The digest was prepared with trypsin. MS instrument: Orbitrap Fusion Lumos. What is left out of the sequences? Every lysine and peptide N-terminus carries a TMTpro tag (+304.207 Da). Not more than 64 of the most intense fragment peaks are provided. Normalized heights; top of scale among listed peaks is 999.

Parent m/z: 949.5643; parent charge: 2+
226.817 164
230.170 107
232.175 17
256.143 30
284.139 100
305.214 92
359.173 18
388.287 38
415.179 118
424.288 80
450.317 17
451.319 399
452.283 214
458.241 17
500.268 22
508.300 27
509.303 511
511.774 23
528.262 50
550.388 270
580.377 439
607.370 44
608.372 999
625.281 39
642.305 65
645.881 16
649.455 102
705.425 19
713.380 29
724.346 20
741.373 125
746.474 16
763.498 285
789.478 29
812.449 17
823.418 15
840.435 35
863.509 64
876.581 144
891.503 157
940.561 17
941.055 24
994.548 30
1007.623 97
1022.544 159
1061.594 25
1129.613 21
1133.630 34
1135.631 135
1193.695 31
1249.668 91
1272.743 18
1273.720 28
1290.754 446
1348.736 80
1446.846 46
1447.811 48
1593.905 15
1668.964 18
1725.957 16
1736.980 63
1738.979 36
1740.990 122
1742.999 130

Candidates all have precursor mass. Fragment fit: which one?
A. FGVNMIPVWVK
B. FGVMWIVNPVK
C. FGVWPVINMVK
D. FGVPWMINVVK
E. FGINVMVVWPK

D, namely FGVPWMINVVK. Matched b and y ions by option: 10 for A, 10 for B, 12 for C, 20 for D and 5 for E.

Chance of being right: 0.99
Annotated peaks: 256.143 = internal PW-CO, 284.139 = internal PW, 305.214 = whole tag, 359.173 = internal MIN, 415.179 = internal PWM, 424.288 = a1, 451.319 = y1, 452.283 = b1, 458.241 = internal MINV, 509.303 = b2, 528.262 = internal PWMI, 550.388 = y2, 580.377 = a3, 608.372 = b3, 642.305 = internal PWMIN, 645.881 = y8++, 649.455 = y3, 705.425 = b4, 741.373 = internal PWMINV, 746.474 = y4-NH3, 763.498 = y4, 863.509 = a5, 876.581 = y5, 891.503 = b5, 940.561 = precursor-H2O++, 941.055 = precursor-NH3++, 994.548 = a6, 1007.623 = y6, 1022.544 = b6, 1135.631 = b7, 1193.695 = y7, 1249.668 = b8, 1273.720 = y8-NH3, 1290.754 = y8, 1348.736 = b9, 1446.846 = y10, 1447.811 = b10